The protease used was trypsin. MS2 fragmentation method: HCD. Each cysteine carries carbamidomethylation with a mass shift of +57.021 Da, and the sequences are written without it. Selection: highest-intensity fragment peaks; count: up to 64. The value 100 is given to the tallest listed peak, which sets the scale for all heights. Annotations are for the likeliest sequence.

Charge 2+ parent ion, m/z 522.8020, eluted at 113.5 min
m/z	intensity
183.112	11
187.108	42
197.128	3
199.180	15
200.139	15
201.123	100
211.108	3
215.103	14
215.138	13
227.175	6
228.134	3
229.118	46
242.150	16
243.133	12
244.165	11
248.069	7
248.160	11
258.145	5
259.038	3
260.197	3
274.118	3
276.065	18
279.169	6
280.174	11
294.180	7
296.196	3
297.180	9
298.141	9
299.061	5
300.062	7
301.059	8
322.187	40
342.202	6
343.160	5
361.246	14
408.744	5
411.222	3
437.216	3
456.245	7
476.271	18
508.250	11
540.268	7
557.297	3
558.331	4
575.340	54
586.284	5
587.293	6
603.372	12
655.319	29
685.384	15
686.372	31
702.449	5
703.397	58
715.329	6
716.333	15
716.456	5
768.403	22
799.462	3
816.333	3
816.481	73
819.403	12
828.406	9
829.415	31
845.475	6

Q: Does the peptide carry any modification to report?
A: Yes, this peptide carries deamidation on N1.

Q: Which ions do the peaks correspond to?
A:
248.16 → y2
361.25 → y3
476.27 → y4
575.34 → y5
703.40 → y6
816.48 → y7
408.74 → y7(2+)
229.12 → b2
342.20 → b3
279.17 → y5-18(2+)
685.38 → y6-18
686.37 → y6-17
799.46 → y7-17
211.11 → b2-18
201.12 → a2
187.11 → int VD-28
197.13 → int LT-18
199.18 → int LL-28
200.14 → int QV-28
215.10 → int VD
215.14 → int LT
227.18 → int LL
228.13 → int QV
242.15 → int LQ
343.16 → int QVD
456.25 → int LQVD

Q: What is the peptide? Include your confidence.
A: N(deam)LLQVDLTK (very high, 99%)

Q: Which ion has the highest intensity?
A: Identity of m/z 201.123: a2 - the first 2 residues (NL), charge 1+, minus CO.

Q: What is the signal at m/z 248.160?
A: The signal at m/z 248.160 corresponds to y2, namely the last 2 residues (TK), charge 1+.

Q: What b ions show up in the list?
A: b2 and b3.